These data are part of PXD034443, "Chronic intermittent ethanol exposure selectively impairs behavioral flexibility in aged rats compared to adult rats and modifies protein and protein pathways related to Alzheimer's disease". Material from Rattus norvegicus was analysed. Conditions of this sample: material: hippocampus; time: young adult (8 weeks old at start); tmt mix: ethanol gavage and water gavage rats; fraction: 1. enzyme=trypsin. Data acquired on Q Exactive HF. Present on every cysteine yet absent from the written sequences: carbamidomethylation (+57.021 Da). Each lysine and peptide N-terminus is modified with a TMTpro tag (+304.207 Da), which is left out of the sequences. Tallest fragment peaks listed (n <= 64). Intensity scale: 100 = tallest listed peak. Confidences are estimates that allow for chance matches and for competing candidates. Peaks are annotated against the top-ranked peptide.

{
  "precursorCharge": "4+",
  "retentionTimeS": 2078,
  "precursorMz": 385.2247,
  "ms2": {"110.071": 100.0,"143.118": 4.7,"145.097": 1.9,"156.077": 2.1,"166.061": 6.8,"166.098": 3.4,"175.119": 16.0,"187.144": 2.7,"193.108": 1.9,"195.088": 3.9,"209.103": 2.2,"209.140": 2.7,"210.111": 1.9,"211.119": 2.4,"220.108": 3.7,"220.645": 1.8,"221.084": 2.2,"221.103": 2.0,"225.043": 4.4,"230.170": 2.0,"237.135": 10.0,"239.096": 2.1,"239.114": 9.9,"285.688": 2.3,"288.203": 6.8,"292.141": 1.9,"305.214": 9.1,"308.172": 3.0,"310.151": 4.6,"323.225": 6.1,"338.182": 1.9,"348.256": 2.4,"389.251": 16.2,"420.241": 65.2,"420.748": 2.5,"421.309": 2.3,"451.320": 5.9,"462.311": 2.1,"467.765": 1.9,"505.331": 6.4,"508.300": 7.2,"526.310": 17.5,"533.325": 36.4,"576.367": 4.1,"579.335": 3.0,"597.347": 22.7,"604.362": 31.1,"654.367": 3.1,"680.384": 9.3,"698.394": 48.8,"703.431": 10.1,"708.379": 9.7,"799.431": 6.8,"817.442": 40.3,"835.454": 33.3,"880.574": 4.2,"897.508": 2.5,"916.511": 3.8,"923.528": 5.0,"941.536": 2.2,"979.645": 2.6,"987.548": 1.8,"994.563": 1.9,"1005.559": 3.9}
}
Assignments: 110.071: Imm-H; 420.241: b(1); 698.394: y(6); 817.442: y(7)-H2O; 533.325: b(2); 835.454: y(7); 604.362: b(3); 597.347: y(5); 526.310: y(4); 389.251: y(3); 175.119: y(1); 703.431: b(4); 237.135: int(VH); 239.114: int(HT); 680.384: y(6)-H2O; 305.214: intact tag; 508.300: y(4)-H2O; 288.203: y(2); 505.331: a(2); 923.528: b(6)-H2O; 310.151: int(HTA); 576.367: a(3); 1005.559: y(9); 916.511: y(8)-H2O; 308.172: int(AVH); 579.335: y(5)-H2O; 209.140: int(VH-CO); 420.748: b(5)²⁺; 211.119: int(HT-CO); 209.103: int(AH); 941.536: b(6); 221.103: int(HT-H2O); 994.563: b(7)-H2O; 338.182: int(VHT); 292.141: int(HTA-H2O); 467.765: y(8)²⁺; 987.548: y(9)-H2O
Top candidate: DLAVHTAHTLR
How sure: 99%
Chemical formula: C61[13C]7H113N19[15N]2O19 | Calculated mass: 1536.8697 Da | Precursor error: -0.0 ppm | Backbone bonds with an ion: 10 of 10 | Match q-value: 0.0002 | Order not fixed by the main ion series: none